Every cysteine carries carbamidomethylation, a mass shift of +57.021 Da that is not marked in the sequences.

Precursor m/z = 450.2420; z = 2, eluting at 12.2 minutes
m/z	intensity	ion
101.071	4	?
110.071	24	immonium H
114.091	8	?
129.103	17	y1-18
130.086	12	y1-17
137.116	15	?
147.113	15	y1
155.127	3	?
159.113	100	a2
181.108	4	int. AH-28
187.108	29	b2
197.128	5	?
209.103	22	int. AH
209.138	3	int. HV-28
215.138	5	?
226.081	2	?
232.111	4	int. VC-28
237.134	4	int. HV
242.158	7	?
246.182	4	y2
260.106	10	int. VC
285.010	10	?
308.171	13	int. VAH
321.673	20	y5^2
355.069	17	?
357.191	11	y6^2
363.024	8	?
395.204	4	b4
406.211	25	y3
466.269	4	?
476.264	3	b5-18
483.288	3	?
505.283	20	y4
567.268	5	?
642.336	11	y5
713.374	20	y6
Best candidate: SVAHVCVK (prob. 99%)
Modified residues: only the fixed ones; Molecular formula: C38H66N12O11S; Calculated monoisotopic mass: 898.4695 Da; Error: -0.0 ppm; Matched intensity: 80%; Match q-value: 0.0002; Protein's organism: Homo sapiens; Measured neutral mass: 898.469 Da

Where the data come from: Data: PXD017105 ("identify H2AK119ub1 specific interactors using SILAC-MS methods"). Species: Homo sapiens. Sample details: strain: HEK293T; material: nuclear extract pull-down; extract: mononucleosome pull-down, in-gel digest; bait: H2AK119ub1 mononucleosome and unmodified H2A mononucleosome mixed. Digested with trypsin. Instrument and fragmentation method: Q Exactive, HCD.